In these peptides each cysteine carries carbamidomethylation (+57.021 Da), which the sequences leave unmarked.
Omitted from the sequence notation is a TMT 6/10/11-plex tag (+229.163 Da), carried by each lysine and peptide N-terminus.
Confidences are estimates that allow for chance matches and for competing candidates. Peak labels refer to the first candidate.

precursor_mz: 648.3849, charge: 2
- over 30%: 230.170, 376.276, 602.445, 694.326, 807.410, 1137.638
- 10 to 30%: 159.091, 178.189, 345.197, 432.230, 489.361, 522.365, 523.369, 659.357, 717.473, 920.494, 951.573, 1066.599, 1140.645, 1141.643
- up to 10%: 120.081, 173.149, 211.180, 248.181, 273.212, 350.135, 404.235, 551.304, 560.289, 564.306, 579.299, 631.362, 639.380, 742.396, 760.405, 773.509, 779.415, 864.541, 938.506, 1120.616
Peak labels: 120.081: Imm-F; 230.170: cleaved tag; 345.197: b1; 350.135: int SFD; 376.276: y1; 404.235: a2; 432.230: b2; 489.361: y2; 551.304: a3; 579.299: b3; 602.445: y3; 639.380: parent-18(2+); 694.326: b4; 717.473: y4; 779.415: a5; 807.410: b5; 864.541: y5; 920.494: b6; 951.573: y6
Best candidate: DSFDIIK 0.99
Modified residues: only the fixed ones; Molecular formula: C54[13C]8H100N10[15N]2O17; Theoretical neutral mass: 1294.7538 Da; Bonds covered: 6 of 6; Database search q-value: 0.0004; Precursor neutral mass: 1294.755 Da

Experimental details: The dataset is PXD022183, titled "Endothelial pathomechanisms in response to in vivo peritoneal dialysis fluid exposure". The sample material stems from Homo sapiens. The study examines how exposure to conventional glucose-based peritoneal dialysis fluid changes the proteome of peritoneal vascular endothelium. Omental arterioles were micro-dissected from biopsies of children on peritoneal dialysis and of age-matched controls with normal renal function, then compared by TMT multiplexed proteomics; a parallel in vitro endothelial cell model tested dialysis fluid with and without alanyl-glutamine. The digest was prepared with trypsin. Which instrument and fragmentation? Q Exactive and HCD.